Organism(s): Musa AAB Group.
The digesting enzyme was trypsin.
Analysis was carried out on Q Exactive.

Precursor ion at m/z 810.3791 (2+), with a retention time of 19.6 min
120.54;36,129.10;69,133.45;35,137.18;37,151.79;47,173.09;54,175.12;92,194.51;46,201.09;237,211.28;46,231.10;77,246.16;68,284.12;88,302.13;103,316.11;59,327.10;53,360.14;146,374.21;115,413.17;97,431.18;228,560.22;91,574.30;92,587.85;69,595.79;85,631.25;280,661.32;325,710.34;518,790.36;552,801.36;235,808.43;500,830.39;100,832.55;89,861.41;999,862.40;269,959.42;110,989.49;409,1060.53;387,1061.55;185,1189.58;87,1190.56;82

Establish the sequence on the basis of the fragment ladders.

Precursor m/z 810.3791, charge 2+, neutral mass 1618.744 Da.

y ladder from the C-terminus, baseline water + proton = 19.018:
y1 175.12: +156.10 = R
y2 246.16: +71.04 = A
y3 374.21: +128.05 = Q
y5 574.30: +200.09 = possibly A + E (order not shown)
y6 661.32: +87.02 = S
y7 790.36: +129.04 = E
y8 861.41: +71.05 = A
y9 989.49: +128.08 = K
y10 1060.53: +71.04 = A
y11 1189.58: +129.05 = E
Last y -> MH+ (whole peptide): 430.17 = an open gap

For the b series, read from the N-terminus and start from a proton (1.007):
b2 201.09: +200.08 = possibly A + E (order not shown)
b3 302.13: +101.04 = T
b4 431.18: +129.05 = E
b5 560.22: +129.04 = E
b6 631.25: +71.03 = A
b8 830.39: +199.14 = possibly A + K (order not shown)
b9 959.42: +129.03 = E

The steps fix <gap 200.08>TEEAKAES<gap 200.09>QAR, where a mass stands for residues that they leave open.

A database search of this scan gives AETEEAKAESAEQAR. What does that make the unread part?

200.08: AE, 200.080 by calculation
200.09: AE, 200.080 by calculation
The peptide's calculated mass is 1618.743 Da.

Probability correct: 0.99
Peak identities:
a2+ 173.09
y1+ 175.12
b2+ 201.09
int. ET 231.10
y2+ 246.16
b3-H2O+ 284.12
b3+ 302.13
int. ETE 360.14
y3+ 374.21
b4-H2O+ 413.17
b4+ 431.18
b5+ 560.22
y5+ 574.30
b6+ 631.25
y6+ 661.32
y13++ 710.34
y7+ 790.36
b8+ 830.39
y8+ 861.41
b9+ 959.42
y9+ 989.49
y10+ 1060.53
y11+ 1189.58